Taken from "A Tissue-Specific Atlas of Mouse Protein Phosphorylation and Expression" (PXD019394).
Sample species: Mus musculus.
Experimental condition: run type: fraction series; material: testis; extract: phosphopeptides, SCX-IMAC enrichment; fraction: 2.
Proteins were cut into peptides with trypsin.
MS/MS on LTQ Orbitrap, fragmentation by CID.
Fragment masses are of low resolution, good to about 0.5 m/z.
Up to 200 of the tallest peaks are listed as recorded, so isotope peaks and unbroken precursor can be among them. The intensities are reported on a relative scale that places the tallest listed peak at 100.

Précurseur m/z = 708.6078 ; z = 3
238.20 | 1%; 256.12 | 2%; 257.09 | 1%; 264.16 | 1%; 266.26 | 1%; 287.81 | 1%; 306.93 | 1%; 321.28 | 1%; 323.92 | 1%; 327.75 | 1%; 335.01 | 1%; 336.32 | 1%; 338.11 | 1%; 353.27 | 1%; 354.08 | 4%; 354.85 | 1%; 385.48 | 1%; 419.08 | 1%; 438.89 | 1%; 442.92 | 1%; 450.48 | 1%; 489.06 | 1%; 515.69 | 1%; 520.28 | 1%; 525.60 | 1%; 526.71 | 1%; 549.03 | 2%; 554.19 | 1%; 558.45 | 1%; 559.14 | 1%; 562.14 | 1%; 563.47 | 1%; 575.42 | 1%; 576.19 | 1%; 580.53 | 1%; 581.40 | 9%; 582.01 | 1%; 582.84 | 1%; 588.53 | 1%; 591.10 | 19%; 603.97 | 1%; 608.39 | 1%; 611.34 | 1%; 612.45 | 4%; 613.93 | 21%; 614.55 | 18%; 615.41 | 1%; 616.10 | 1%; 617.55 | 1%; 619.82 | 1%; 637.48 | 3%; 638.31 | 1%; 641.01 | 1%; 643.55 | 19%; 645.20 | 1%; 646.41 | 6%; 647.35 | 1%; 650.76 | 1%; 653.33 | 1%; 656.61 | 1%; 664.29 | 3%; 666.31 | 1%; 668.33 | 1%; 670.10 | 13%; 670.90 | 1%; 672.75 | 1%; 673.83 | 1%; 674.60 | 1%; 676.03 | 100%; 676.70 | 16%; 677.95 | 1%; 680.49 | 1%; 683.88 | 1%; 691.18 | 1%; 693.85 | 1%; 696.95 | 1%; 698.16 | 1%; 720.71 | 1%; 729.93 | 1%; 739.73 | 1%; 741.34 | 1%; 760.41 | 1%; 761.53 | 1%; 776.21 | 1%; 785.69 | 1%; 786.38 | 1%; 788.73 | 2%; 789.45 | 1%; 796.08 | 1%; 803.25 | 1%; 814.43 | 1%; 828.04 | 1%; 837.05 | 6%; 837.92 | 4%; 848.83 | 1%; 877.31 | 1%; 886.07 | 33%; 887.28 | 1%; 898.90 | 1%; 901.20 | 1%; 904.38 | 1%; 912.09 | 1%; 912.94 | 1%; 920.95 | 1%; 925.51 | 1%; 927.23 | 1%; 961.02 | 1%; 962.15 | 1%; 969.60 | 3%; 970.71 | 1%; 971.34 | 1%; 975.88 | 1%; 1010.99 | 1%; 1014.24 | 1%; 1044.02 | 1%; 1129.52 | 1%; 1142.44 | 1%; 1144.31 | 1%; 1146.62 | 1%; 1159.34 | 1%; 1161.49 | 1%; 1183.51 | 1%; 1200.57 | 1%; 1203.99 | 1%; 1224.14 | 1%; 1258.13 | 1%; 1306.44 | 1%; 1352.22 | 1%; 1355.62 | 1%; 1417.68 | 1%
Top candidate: DAS[Phospho]PPGS[Phospho]EPEIDRSS[Phospho]AIR [possible]; or DAS[Phospho]PPGS[Phospho]EPEIDRS[Phospho]SAIR [possible]
Neutral mass: 2122.802 Da
Ion assignments, taking the likeliest candidate: 354.08 b3, 591.10 y15(3+), 612.45 y10(2+), 613.93 y16-H3PO4(3+), 664.29 y17-H2O(3+), 670.10 b12-NH3(2+) or y17(3+), 676.03 precursor-H3PO4(3+), 676.70 y11(2+), 837.05 y15-H3PO4(2+), 886.07 y15(2+), 969.60 y16(2+)